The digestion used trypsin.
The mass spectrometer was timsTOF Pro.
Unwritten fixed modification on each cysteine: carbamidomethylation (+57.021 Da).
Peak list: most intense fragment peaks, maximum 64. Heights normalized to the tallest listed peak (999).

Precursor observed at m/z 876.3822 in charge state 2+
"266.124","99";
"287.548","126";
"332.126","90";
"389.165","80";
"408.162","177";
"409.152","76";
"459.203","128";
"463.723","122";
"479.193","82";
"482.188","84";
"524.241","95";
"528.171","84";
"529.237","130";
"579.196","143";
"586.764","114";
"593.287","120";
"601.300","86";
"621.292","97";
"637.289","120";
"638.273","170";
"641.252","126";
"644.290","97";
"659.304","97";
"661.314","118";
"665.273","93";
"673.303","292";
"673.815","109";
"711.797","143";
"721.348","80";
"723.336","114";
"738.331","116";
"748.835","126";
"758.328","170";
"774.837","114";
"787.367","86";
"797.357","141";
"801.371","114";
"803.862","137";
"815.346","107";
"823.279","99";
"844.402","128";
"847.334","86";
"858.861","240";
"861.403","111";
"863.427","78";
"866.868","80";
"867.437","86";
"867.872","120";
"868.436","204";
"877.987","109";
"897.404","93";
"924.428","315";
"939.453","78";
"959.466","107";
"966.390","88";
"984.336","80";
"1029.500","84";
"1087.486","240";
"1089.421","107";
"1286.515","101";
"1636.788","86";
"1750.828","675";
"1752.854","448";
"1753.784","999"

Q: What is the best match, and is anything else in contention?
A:
1. FEMAWYHQNPESGR - secure, 99%

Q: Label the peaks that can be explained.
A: 659.304 y6, 787.367 y7, 924.428 y8, 1087.486 y9, 637.289 y10 2+, 738.331 y12 2+, 408.162 b3, 479.193 b4, 665.273 b5, 867.872 prec-NH3 2+